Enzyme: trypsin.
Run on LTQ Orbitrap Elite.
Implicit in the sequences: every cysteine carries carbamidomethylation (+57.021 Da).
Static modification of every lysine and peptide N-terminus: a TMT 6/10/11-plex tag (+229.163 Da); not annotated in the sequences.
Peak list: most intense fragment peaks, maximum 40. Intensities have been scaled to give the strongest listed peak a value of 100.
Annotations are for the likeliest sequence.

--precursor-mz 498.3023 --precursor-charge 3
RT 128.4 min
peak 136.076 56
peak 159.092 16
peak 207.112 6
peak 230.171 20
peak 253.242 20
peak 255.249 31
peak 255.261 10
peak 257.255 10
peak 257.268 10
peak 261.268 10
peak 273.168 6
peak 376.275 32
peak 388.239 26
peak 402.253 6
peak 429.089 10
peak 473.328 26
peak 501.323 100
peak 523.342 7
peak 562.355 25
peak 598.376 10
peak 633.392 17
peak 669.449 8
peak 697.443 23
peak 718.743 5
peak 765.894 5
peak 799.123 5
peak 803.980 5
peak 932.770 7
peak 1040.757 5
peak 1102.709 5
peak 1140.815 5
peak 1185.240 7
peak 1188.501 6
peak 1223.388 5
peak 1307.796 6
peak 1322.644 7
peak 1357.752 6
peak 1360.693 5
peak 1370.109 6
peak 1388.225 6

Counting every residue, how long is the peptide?
9 residues.

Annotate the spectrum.
y_1 +K at 376.275, y_2 +W at 562.355, y_3 +A at 633.392, b_2 +TG at 388.239, b_3 +I at 501.323, b_4 +P at 598.376, b_5 +V at 697.443, y_2-NH3²⁺ at 273.168, a_3 at 473.328, a_5 at 669.449, Y immonium at 136.076, W immonium at 159.092, cleaved tag at 230.171

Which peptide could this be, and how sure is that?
{"TGIPVYAWK": 0.99}

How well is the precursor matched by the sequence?
m/z calculated: 498.3025. Resulting error: -0.3 ppm.

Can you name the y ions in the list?
y1, y2 and y3.

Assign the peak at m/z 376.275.
Identity of m/z 376.275: y_1 - the last residue (K), charge 1+.

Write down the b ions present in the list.
b2, b3, b4 and b5.